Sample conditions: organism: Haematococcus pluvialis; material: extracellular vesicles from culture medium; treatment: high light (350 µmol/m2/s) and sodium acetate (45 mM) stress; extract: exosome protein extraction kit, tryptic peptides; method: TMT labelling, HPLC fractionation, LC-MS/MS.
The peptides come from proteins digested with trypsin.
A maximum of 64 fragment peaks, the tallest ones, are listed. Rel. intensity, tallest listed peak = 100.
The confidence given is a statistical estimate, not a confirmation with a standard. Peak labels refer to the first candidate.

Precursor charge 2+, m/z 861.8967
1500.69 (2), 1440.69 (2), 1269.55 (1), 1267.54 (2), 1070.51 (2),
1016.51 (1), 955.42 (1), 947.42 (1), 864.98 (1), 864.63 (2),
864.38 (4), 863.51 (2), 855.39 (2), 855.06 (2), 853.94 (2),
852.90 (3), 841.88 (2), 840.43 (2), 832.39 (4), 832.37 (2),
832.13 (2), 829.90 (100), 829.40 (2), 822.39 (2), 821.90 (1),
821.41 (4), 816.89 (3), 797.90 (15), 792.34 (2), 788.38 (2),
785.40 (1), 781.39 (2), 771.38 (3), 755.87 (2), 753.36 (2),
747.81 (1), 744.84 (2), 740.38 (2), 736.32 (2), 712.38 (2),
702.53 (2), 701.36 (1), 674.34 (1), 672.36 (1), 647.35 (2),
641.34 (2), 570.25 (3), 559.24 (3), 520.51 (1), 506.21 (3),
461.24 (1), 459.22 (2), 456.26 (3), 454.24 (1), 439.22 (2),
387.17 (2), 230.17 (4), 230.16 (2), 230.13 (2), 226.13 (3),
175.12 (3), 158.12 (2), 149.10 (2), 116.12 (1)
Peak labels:
* 829.90 = parent-CH4SO^2+
* 230.17 = whole tag
* 175.12 = y1
* 852.90 = parent-H2O^2+
* 559.24 = y11-NH3^2+
* 456.26 = y4
* 840.43 = y9
* 712.38 = y7
* 439.22 = y4-NH3
* 1267.54 = b11
* 641.34 = y6
* 736.32 = b5
* 1070.51 = y11-CH4SO
* 461.24 = b2
* 947.42 = b8-CH4SO
Sequences that fit: {"(tmt)-C(cam)AGAM(ox)M(ox)AGAGQPSPR": "90%"}
Mods: a TMT 6/10/11-plex tag on the N-terminus, carbamidomethylation on C1, oxidation on M5 and oxidation on M6; Mass error: -3.6 ppm; Matched intensity: 54%; Backbone bonds with an ion: 7 of 14; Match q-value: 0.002; From protein: Uncharacterized protein (HaLaN_20781, A0A699ZM05); Residues: 17-31; Neutral mass: 1721.779 Da; Order taken from the database: C1-A2, G3-M5, A7-G8, G10-Q11, P12-P14